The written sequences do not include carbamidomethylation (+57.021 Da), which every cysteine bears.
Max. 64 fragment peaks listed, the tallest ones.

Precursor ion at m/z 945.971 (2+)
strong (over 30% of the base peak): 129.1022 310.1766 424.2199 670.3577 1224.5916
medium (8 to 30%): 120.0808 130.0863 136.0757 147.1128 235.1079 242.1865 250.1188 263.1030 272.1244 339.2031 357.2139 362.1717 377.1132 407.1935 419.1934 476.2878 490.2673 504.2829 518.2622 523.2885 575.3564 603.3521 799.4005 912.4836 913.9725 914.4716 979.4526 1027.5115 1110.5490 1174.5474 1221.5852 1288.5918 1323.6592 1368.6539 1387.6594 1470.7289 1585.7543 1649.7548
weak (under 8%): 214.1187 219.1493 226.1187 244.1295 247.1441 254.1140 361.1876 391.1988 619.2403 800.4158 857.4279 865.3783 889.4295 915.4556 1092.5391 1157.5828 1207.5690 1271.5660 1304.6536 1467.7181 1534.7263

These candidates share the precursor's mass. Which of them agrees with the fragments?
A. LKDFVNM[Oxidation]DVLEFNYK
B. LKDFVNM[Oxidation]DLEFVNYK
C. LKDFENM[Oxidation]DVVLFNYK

Answer B: LKDFVNM[Oxidation]DLEFVNYK.

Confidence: almost certain
Identified fragments:
  129.1022 y1-H2O
  424.2199 y3
  1224.5916 y10-CH4SO
  310.1766 y2
  670.3577 y5
  357.2139 b3
  1288.5918 y10
  1585.7543 y13-CH4SO
  523.2885 y4
  1027.5115 y8
  147.1128 y1
  799.4005 y6
  242.1865 b2
  407.1935 y3-NH3
  912.4836 y7
  1323.6592 y11-CH4SO
  1221.5852 b10
  263.1030 internal DF
  120.0808 imm(F)
  1110.5490 y9-CH4SO
  136.0757 imm(Y)
  603.3521 b5
  1387.6594 y11
  362.1717 internal DFV
  1368.6539 b11
  1649.7548 y13
  504.2829 b4
  914.4716 precursor-CH4SO^2+i
  575.3564 a5
  1174.5474 y9
  235.1079 internal DF-CO
  1470.7289 y12-CH4SO
  490.2673 internal KDFV
  979.4526 b8
  913.9725 precursor-CH4SO^2
  377.1132 internal NM[Oxidation]D
  476.2878 a4
  130.0863 y1-NH3
  339.2031 b3-H2O
  1534.7263 y12
  361.1876 internal FVN
  1304.6536 b11-CH4SO
  889.4295 y14^2
  244.1295 internal KD
  1157.5828 b10-CH4SO
  1092.5391 b9
  800.4158 y6+i
  219.1493 internal FV-CO
  391.1988 internal KDF
  1467.7181 b12
  214.1187 internal VN
  1271.5660 y10-NH3
  857.4279 y14-CH4SO^2
  247.1441 internal FV
  915.4556 b8-CH4SO